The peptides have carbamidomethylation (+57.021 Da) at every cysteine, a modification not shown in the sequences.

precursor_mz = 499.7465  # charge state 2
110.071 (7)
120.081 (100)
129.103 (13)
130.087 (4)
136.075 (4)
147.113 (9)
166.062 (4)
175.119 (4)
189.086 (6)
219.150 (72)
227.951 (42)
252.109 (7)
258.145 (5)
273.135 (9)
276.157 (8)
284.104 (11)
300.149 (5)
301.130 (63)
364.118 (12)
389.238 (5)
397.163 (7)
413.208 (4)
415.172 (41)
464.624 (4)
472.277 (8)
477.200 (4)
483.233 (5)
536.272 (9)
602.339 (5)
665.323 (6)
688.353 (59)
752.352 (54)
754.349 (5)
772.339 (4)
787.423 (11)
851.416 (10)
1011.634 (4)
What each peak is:
y1 +K	147.113
y2 +E	276.157
y3 +L	389.238
y4 +M[Oxidation]	536.272
y5 +E	665.323
y6 +S	752.352
y7 +V	851.416
y1-H2O	129.103
y1-NH3	130.087
y2-H2O	258.145
y4-CH4SO	472.277
y6-CH4SO	688.353
y7-CH4SO	787.423
a2	219.150
int. SEM[Oxidation]	364.118
int. SEM[Oxidation]L	477.200
immonium F	120.081
Peptide call: FVSEM[Oxidation]LEK
Confidence: 99%
Mods: oxidation on M5 | Molecular formula: C44H71N9O15S | Precursor error: -0.6 ppm | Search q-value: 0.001

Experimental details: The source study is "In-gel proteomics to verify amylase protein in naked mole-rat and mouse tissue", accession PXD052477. Species listed for the study: Mus musculus and Heterocephalus glaber. Tissue homogenized in RIPA, SDS-PAGE, gel bands (22-65 kDa) excised, reduced, alkylated, trypsin digested, StageTip cleanup; nanoLC C18 on Orbitrap Exploris 480 with FAIMS (-40/-60 V), DDA top 12. Sample conditions: extract: in-gel tryptic digest. Digested with trypsin. MS2 spectra: HCD, acquired on Orbitrap Exploris 480.